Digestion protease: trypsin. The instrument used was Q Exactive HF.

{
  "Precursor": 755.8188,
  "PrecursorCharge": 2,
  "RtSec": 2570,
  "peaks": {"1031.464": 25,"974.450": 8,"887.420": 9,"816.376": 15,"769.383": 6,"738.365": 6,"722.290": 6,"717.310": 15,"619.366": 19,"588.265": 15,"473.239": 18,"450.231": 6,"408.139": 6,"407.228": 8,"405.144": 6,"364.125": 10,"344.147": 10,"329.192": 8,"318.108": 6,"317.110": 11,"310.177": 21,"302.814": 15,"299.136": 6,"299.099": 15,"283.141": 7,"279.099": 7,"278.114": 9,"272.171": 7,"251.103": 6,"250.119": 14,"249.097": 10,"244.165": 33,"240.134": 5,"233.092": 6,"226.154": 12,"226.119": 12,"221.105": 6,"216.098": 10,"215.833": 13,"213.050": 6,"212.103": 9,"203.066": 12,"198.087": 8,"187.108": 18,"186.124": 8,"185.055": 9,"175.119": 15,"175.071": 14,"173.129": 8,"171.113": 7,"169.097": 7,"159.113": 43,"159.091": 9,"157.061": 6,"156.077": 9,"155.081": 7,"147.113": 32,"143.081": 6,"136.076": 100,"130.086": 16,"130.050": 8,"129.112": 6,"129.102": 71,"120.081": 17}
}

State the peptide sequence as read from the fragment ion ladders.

The precursor's neutral mass is 1509.623 Da, given m/z 755.8188 and charge 2+.

y ladder from the C-terminus, baseline water + proton = 19.018:
y1 147.113: +128.095 = K
y2 310.177: +163.064 = Y
y3 473.239: +163.062 = Y
y4 588.265: +115.026 = D
y5 717.310: +129.045 = E
y6 816.376: +99.066 = V
y7 887.420: +71.044 = A
y8 974.450: +87.030 = S
y9 1031.464: +57.014 = G
Intact peptide (MH+) less the final y ion: 479.17 = a stretch that the mass alone does not identify

b series, read from the N-terminus, starting from a proton (1.007):
b2 203.066: +202.059 = maybe A + M, or C + V, or D + S; order not shown
b3 317.110: +114.044 = N

From b 317.110, y 1031.464 and the neutral mass: 163.06 = Y

Result: (202.059 Da)NYGSAVEDYYK, incomplete where a mass is shown.

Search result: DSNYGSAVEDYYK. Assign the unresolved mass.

202.059 = DS (calculated 202.059)
Calculated mass 1509.626 Da; observed 1509.623 Da.

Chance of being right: 99%
Identified fragments:
129.102: y1-H2O
130.086: y1-NH3
136.076: imm Y
147.113: y1
175.071: a2
185.055: b2-H2O
198.087: internal GSA-H2O
203.066: b2
216.098: internal GSA
299.099: b3-H2O
310.177: y2
317.110: b3
344.147: internal VED
408.139: internal EDY
473.239: y3
588.265: y4
717.310: y5
816.376: y6
887.420: y7
974.450: y8
1031.464: y9